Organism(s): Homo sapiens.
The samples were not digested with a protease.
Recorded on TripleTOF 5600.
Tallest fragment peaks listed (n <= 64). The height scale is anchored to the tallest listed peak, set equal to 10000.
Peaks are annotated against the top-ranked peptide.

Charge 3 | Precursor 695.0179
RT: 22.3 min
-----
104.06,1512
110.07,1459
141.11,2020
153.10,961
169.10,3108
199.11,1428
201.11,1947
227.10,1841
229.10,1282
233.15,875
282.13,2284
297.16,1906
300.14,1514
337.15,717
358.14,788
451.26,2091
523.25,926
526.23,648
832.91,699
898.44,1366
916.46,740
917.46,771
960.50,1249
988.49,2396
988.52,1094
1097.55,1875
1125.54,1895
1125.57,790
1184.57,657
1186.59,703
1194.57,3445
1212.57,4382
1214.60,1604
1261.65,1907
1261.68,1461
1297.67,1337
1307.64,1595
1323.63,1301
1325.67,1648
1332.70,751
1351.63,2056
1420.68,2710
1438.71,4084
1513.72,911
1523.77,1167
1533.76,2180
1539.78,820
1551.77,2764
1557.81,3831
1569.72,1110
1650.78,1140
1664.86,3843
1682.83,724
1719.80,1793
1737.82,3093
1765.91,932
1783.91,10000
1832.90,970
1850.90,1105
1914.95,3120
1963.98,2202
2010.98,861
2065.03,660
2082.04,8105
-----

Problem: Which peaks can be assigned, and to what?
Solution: 233.15 is y2; 1261.68 is y11; 1332.70 is y12; 1557.81 is y14; 1783.91 is y16; 1914.95 is y17; 169.10 is b2; 300.14 is b3; 526.23 is b5; 1513.72 is b14; 1650.78 is b15; 1737.82 is b16; 1850.90 is b17; 1963.98 is b18; 1765.91 is y16-H2O; 282.13 is b3-H2O; 1719.80 is b16-H2O; 1832.90 is b17-H2O; 297.16 is PQA internal; 358.14 is MPE internal; 451.26 is HSIL internal; 523.25 is PEPQA internal

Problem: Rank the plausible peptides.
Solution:
#1 APMPEPQAPGRYFAHSILT: 99%

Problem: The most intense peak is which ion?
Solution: The signal at m/z 1783.91 corresponds to y16, namely the last 16 residues (PEPQAPGRYFAHSILT), charge 1+.